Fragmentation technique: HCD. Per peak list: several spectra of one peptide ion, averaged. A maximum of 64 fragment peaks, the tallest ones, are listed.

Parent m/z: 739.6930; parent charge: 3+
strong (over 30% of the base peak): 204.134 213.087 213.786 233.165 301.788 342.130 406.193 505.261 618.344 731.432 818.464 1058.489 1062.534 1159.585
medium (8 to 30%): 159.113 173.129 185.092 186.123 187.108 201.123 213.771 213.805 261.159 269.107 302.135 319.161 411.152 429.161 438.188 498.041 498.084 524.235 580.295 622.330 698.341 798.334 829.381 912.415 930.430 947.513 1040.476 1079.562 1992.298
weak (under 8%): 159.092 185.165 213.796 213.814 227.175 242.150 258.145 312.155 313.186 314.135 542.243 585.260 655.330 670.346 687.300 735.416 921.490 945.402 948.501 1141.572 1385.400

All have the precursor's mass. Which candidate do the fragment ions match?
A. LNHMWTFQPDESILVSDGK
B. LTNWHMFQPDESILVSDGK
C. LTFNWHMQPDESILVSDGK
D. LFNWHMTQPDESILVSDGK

It is D, LFNWHMTQPDESILVSDGK. b and y ions with a match: 13 for A, 13 for B, 13 for C and 16 for D.

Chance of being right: 99%
Ion assignments:
159.09,imm. W
173.13,int(SI-CO)
185.09,int(PD-CO)
186.12,y2-H2O
187.11,y2-NH3
201.12,int(SI)
204.13,y2
213.09,int(PD)
227.18,int(IL)
233.17,a2
261.16,b2
269.11,int(HM)
302.14,y3-NH3
319.16,y3
342.13,int(PDE)
406.19,y4
429.16,int(PDES)
438.19,int(NWH)
505.26,y5
542.24,int(PDESI)
580.30,y11++
585.26,int(FNWH)
618.34,y6
655.33,int(PDESIL)
670.35,a5
698.34,b5
731.43,y7
818.46,y8
829.38,b6
912.42,b7-H2O
930.43,b7
947.51,y9
948.50,y9 isotope
1040.48,b8-H2O
1058.49,b8
1062.53,y10
1141.57,y11-H2O
1159.59,y11